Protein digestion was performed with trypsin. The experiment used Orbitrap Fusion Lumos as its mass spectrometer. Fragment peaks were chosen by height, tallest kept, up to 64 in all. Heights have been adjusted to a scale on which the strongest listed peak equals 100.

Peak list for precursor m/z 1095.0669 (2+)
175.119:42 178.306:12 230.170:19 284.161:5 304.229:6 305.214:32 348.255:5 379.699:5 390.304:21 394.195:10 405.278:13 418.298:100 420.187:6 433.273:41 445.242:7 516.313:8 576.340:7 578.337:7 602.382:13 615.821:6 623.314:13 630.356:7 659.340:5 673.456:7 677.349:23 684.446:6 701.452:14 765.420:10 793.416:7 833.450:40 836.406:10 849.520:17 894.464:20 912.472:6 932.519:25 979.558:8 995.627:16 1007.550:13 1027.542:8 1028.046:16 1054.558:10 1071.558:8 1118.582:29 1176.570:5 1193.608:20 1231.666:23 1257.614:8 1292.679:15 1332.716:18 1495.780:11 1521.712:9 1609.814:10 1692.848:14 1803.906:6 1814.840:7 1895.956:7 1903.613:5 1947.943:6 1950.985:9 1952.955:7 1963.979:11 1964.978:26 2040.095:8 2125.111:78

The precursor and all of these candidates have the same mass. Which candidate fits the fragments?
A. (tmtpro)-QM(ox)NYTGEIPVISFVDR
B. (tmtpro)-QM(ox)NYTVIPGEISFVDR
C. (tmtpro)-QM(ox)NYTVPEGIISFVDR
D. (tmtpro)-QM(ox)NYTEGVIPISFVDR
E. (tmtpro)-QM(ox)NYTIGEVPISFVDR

E - (tmtpro)-QM(ox)NYTIGEVPISFVDR.

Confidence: confident
Matched peaks: y_1 (175.119); tag ion (305.214); a_1 (405.278); b_1 (433.273); internal-PISF (445.242); b_2-CH4SO (516.313); y_5 (623.314); b_3-CH4SO (630.356); internal-PISFVD (659.340); b_4-CH4SO (793.416); y_7 (833.450); b_5-CH4SO (894.464); y_8 (932.519); b_6-CH4SO (1007.550); y_10 (1118.582); b_8-CH4SO (1193.608); y_11 (1231.666); b_8 (1257.614); b_9-CH4SO (1292.679); y_12 (1332.716); y_13 (1495.780); y_14 (1609.814); y_15-CH4SO (1692.848)